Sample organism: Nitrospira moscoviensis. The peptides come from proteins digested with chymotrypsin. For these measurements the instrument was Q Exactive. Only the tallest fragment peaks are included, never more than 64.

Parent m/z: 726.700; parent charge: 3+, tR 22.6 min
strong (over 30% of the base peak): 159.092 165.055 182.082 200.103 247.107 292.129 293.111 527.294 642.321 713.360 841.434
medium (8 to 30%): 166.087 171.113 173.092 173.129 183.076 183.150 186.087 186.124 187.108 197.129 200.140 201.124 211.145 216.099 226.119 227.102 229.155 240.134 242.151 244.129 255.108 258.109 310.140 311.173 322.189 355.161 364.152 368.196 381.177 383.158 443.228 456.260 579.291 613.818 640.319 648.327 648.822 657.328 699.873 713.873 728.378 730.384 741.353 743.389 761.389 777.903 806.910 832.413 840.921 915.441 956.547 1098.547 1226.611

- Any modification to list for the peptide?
  No, none to report.

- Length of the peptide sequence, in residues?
  The peptide is 21 residues long.

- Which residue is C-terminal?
  Tyrosine, Y.

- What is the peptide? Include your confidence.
  GRELADAKQEGASLQGSVAQY
Reliability: high

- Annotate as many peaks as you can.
  b6 (642.321), y2-H2O (292.129), y1 (182.082), y2-NH3 (293.111), b7 (713.360), b5 (527.294), b13²⁺ (657.328), int(GSV-H2O) (226.119), y2 (310.140), b15²⁺ (777.903), b4 (456.260), b17-H2O²⁺ (840.921), b13-NH3²⁺ (648.822), b13-H2O²⁺ (648.327), y3-NH3 (364.152), int(ADA) (258.109), b12²⁺ (613.818), b12 (1226.611), int(GSV) (244.129), b10 (1098.547), int(GAS) (216.099), b14²⁺ (713.873), y3 (381.177), int(DAKQ) (443.228)

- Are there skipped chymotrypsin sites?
  Missed sites: 2, after L4 and L14.

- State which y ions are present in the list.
  y1, y2 and y3.